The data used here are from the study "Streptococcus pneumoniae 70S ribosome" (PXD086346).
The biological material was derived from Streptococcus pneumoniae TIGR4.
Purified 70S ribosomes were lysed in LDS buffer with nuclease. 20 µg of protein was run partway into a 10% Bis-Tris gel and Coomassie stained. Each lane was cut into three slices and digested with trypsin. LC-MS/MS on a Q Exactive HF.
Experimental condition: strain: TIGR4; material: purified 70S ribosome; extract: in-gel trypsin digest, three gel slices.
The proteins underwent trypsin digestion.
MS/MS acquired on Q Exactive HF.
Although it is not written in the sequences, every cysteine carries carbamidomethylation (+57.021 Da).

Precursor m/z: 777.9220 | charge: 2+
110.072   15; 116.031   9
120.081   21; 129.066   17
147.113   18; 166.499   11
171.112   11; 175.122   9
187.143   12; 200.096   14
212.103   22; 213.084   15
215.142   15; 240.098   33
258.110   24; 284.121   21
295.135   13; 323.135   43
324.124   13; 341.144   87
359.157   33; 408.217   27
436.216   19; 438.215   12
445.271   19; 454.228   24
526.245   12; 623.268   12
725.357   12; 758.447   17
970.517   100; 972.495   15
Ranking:
1. EQTLIPDALENLAK - fairly confident, 90%
Chemical formula: C68H115N17O24 | Error: -0.4 ppm | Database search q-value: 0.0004 | Protein's organism: Streptococcus pneumoniae
Ion assignments:
mz,ion
147.113,y1+
445.271,y4+
758.447,y7+
970.517,y9+
258.110,b2+
359.157,b3+
240.098,b2-H2O+
341.144,b3-H2O+
454.228,b4-H2O+
187.143,TL-CO internal
215.142,TL internal